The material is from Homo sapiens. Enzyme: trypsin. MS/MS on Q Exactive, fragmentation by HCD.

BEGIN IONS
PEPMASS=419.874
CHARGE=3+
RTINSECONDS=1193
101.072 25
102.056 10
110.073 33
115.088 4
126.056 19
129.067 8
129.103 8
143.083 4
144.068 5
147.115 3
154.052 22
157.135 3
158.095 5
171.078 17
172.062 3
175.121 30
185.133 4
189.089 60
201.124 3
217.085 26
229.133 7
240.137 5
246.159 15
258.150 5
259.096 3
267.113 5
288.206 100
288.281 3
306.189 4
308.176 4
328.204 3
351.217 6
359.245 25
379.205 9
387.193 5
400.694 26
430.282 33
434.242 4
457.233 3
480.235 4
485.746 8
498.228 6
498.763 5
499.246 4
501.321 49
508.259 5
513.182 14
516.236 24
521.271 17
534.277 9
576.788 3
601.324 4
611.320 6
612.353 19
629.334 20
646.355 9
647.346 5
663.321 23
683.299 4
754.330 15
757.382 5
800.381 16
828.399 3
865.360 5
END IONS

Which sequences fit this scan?
SEAGLHEMDIR 0.99

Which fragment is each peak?
y2 = 288.206, a2 = 189.089, imm(H) = 110.073, y1 = 175.121, b2 = 217.085, y6(2+) = 400.694, int(AG-28) = 101.072, y5 = 663.321, y9(2+) = 521.271, y6 = 800.381, int(HEMD) = 513.182, imm(E) = 102.056, y4 = 534.277, int(AG) = 129.067, y8(2+) = 485.746, int(HE) = 267.113, y1-17 = 158.095, int(GLH) = 308.176, y7(2+) = 457.233, y10-18(2+) = 576.788

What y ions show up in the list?
y1, y2, y4, y5, y6, y7, y8 and y9.

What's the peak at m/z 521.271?
m/z: 521.271 | Ion: y9(2+) | Description: the last 9 residues (AGLHEMDIR), charge 2+

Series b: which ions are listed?
b2.